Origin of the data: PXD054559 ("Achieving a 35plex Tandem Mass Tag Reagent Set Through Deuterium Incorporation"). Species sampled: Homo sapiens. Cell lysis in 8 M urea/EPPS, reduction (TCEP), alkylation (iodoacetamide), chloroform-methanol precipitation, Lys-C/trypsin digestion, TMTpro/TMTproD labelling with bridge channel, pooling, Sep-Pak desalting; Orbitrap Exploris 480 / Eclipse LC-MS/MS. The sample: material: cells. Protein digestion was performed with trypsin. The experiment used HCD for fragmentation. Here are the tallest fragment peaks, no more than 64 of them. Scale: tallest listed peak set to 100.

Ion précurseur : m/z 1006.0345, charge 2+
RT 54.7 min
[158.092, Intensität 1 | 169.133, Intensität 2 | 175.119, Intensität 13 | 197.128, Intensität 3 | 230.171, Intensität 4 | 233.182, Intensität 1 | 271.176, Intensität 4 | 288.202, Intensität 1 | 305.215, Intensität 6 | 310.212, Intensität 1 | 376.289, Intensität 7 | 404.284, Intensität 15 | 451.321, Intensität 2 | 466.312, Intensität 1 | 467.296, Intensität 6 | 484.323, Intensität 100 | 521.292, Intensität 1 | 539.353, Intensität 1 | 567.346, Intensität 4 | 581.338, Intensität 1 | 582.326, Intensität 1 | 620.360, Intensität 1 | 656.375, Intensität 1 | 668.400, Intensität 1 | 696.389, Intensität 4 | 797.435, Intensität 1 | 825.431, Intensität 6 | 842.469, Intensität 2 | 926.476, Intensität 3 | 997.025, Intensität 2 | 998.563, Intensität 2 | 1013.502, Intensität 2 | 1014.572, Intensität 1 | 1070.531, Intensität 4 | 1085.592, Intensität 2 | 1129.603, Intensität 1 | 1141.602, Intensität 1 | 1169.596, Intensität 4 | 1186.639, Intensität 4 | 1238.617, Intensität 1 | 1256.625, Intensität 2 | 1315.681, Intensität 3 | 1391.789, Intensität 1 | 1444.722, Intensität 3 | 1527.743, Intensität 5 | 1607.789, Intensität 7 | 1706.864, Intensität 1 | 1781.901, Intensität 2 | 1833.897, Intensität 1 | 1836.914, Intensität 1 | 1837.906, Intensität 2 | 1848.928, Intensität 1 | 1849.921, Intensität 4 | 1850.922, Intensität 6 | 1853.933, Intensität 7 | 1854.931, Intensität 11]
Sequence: (tmtpro)-VYEETSGVSVGDPVLR (99%)
Theoretical neutral mass: 2010.0594 Da
Error: -2.5 ppm
Backbone bonds with an ion: 13 of 15
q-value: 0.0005
From protein: V-type proton ATPase catalytic subunit A (ATP6V1A, P38606)
Precursor neutral mass: 2010.054 Da
Termini: one end was not made by the enzyme
Residues whose order the peaks leave open: G11-D12, P13-V14
Explained peaks:
[158.092, Intensität 1 y1-17 | 169.133, Intensität 2 internal-PV-28 | 175.119, Intensität 13 y1 | 197.128, Intensität 3 internal-PV | 230.171, Intensität 4 none | 233.182, Intensität 1 none | 271.176, Intensität 4 y2-17 | 288.202, Intensität 1 y2 | 305.215, Intensität 6 whole tag | 310.212, Intensität 1 internal-PVL | 376.289, Intensität 7 a1 | 404.284, Intensität 15 b1 | 451.321, Intensität 2 none | 466.312, Intensität 1 y4-18 | 467.296, Intensität 6 y4-17 | 484.323, Intensität 100 y4 | 521.292, Intensität 1 none | 539.353, Intensität 1 a2 | 567.346, Intensität 4 b2 | 581.338, Intensität 1 y5-18 | 582.326, Intensität 1 y5-17 | 620.360, Intensität 1 none | 656.375, Intensität 1 y6 | 668.400, Intensität 1 none | 696.389, Intensität 4 b3 | 797.435, Intensität 1 a4 | 825.431, Intensität 6 b4 | 842.469, Intensität 2 y8 | 926.476, Intensität 3 b5 | 997.025, Intensität 2 prec-18^2 | 998.563, Intensität 2 y10 | 1013.502, Intensität 2 b6 | 1014.572, Intensität 1 none | 1070.531, Intensität 4 b7 | 1085.592, Intensität 2 y11 | 1129.603, Intensität 1 none | 1141.602, Intensität 1 a8 | 1169.596, Intensität 4 b8 | 1186.639, Intensität 4 y12 | 1238.617, Intensität 1 b9-18 | 1256.625, Intensität 2 b9 | 1315.681, Intensität 3 y13 | 1391.789, Intensität 1 none | 1444.722, Intensität 3 y14 | 1527.743, Intensität 5 b12 | 1607.789, Intensität 7 y15 | 1706.864, Intensität 1 none | 1781.901, Intensität 2 none | 1833.897, Intensität 1 none | 1836.914, Intensität 1 none | 1837.906, Intensität 2 none | 1848.928, Intensität 1 none | 1849.921, Intensität 4 none | 1850.922, Intensität 6 none | 1853.933, Intensität 7 none | 1854.931, Intensität 11 none]